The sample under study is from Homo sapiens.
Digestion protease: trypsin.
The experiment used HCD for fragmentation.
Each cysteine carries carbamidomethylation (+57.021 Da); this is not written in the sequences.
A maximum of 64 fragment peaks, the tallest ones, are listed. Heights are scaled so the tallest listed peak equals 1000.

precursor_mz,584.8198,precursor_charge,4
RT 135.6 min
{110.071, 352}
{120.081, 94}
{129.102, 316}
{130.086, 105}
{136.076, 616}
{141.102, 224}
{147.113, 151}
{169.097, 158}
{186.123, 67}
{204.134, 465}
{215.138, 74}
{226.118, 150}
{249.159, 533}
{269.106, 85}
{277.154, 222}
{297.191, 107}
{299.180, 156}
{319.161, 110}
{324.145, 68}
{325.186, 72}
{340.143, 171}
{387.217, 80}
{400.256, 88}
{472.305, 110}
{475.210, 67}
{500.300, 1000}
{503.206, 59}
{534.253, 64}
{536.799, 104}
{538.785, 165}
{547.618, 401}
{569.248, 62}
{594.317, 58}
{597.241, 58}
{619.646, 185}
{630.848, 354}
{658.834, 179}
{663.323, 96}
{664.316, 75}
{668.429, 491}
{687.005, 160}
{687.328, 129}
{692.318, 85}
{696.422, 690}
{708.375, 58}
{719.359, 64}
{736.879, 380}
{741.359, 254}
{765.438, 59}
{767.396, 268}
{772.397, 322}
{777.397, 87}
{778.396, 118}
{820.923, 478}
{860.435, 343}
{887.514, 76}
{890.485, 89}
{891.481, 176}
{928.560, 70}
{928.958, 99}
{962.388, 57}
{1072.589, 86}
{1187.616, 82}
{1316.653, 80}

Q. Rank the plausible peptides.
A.
1. RVMIPVPAGVEDGQTVRMPVGK (prob. 99%)

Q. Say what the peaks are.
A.
m/z 120.081: b2-NH3^2
m/z 129.102: y1-H2O
m/z 130.086: y1-NH3
m/z 141.102: int(PA-CO)
m/z 147.113: y1
m/z 169.097: int(PA)
m/z 186.123: y2-H2O
m/z 204.134: y2
m/z 226.118: int(PAG)
m/z 299.180: b5^2
m/z 325.186: int(VPAG)
m/z 387.217: b3
m/z 400.256: y4
m/z 472.305: a4
m/z 500.300: b4
m/z 536.799: y10^2
m/z 547.618: y16^3
m/z 594.317: y11^2
m/z 658.834: y12^2
m/z 668.429: a6
m/z 696.422: b6
m/z 708.375: y13^2
m/z 736.879: y14^2
m/z 767.396: b15-NH3^2
m/z 772.397: y15^2
m/z 820.923: y16^2
m/z 887.514: y8
m/z 1072.589: y10
m/z 1187.616: y11
m/z 1316.653: y12

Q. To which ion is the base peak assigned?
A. The peak at m/z 500.300 is assigned to b4, which represents the first 4 residues (RVMI), charge 1+.

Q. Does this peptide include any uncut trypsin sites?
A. Cleavage was missed after R1 and R17, for a total of 2.

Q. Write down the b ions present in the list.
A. b3, b4, b5 and b6.

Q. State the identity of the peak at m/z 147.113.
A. m/z 147.113 is due to y1, that is, the last residue (K), charge 1+.